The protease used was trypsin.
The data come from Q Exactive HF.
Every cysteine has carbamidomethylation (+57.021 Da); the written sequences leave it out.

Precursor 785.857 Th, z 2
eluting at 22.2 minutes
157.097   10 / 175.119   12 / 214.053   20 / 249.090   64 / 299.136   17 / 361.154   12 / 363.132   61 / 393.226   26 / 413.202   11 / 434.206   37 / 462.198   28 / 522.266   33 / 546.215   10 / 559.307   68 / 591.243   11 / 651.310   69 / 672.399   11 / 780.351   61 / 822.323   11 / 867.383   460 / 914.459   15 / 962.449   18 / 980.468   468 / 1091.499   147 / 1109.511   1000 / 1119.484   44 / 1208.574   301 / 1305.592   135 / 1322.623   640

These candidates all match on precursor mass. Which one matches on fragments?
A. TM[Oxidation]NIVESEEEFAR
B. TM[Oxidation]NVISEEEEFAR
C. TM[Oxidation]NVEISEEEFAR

The answer is C. Matched b and y fragment ions: 10 for A, 11 for B and 14 for C.

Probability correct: 99%
Fragment ions: y1+ (175.12) | b2+ (249.09) | b3-CH4SO+ (299.14) | internal M[Oxidation]NV (361.15) | b3+ (363.13) | y3+ (393.23) | a4+ (434.21) | b4+ (462.20) | y4+ (522.27) | b5+ (591.24) | y5+ (651.31) | y6+ (780.35) | y7+ (867.38) | y8-H2O+ (962.45) | y8+ (980.47) | y9-H2O+ (1091.50) | y9+ (1109.51) | y10+ (1208.57) | y11-NH3+ (1305.59) | y11+ (1322.62)